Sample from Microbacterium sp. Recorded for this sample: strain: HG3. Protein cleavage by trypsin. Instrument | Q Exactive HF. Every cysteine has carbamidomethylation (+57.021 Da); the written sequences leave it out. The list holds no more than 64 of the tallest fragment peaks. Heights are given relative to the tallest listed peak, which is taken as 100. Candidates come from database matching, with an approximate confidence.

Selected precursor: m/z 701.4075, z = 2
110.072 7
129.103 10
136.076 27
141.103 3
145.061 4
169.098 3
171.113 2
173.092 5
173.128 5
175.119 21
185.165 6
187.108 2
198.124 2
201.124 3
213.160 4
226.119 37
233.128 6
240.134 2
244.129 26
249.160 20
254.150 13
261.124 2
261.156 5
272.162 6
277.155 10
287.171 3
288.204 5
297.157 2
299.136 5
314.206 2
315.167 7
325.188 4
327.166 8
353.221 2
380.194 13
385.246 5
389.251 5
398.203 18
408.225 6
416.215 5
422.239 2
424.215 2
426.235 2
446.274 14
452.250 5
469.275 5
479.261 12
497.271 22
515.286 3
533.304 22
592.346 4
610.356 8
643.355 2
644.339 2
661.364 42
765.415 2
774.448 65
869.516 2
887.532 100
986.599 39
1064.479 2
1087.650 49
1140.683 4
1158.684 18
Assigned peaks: [(175.119, "y1 +R"), (288.204, "y2 +L"), (389.251, "y3 +T"), (446.274, "y4 +G"), (533.304, "y5 +S"), (661.364, "y6 +Q"), (774.448, "y7 +I"), (887.532, "y8 +L"), (986.599, "y9 +V"), (1087.650, "y10 +T"), (1158.684, "y11 +A"), (145.061, "b2 +GS"), (244.129, "b3 +V"), (315.167, "b4 +A"), (416.215, "b5 +T"), (515.286, "b6 +V"), (869.516, "b9 +LIQ"), (643.355, "y6-H2O"), (644.339, "y6-NH3"), (1140.683, "y11-H2O"), (226.119, "b3-H2O"), (297.157, "b4-H2O"), (398.203, "b5-H2O"), (497.271, "b6-H2O"), (610.356, "b7-H2O"), (287.171, "a4"), (169.098, "internal SV-H2O"), (171.113, "internal VA"), (173.092, "internal AT"), (173.128, "internal TV-CO"), (185.165, "internal VL-CO"), (187.108, "internal SV"), (201.124, "internal TV"), (213.160, "internal VL"), (254.150, "internal VAT-H2O"), (272.162, "internal VAT"), (314.206, "internal TVL"), (385.246, "internal ATVL")]
Interpretation: GSVATVLIQSGTLR
Certainty: 99%
Mods: none | Formula: C60H108N18O20 | Calculated mass: 1400.7987 Da | Precursor mass error: +1.2 ppm | Matched intensity: 78% | Bond coverage: 12 of 13 | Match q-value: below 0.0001 | Order not shown by the fragments: G1-S2